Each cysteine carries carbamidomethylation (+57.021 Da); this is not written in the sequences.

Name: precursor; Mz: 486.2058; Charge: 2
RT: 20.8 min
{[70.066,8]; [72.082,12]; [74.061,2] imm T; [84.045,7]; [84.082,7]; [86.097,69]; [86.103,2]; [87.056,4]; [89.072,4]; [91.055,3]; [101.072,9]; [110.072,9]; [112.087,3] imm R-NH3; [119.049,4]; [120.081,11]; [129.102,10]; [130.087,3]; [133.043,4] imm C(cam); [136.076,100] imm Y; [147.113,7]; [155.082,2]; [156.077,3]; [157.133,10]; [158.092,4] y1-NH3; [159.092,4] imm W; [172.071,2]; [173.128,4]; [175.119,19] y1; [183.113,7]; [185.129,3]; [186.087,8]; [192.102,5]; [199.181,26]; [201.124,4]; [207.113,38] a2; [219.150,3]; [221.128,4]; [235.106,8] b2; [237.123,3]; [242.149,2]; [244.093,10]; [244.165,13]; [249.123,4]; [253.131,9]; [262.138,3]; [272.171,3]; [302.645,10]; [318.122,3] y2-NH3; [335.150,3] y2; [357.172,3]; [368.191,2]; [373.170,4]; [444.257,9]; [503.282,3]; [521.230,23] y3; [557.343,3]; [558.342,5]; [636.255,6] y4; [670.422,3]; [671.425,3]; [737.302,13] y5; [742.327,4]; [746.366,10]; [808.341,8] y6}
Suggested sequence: YATDWCR
Match confidence: 99%
PTMs: only the fixed ones; Monoisotopic mass: 970.3967 Da; Intensity explained: 40%; Bonds covered: 6 of 6; Protein: Pyruvate dehydrogenase E1 component subunit alpha (A0A068Y8I5); Residues: 261-267; Protein's organism: Echinococcus multilocularis; Precursor neutral mass: 970.397 Da; Order not fixed by the main ion series: none
Likely also present: GGGQIIPTAR [z=2] - b3 at 172.071 | y4 at 444.257 | y5 at 557.343 | y6 at 670.422

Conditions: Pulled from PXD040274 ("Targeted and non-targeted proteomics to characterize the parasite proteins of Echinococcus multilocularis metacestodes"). This sample is of Echinococcus multilocularis origin. Recorded for this sample: material: metacestode vesicle tissue; method: nanoLC C18, Q Exactive, data-dependent label-free. The protease used was trypsin. Ions fragmented via HCD.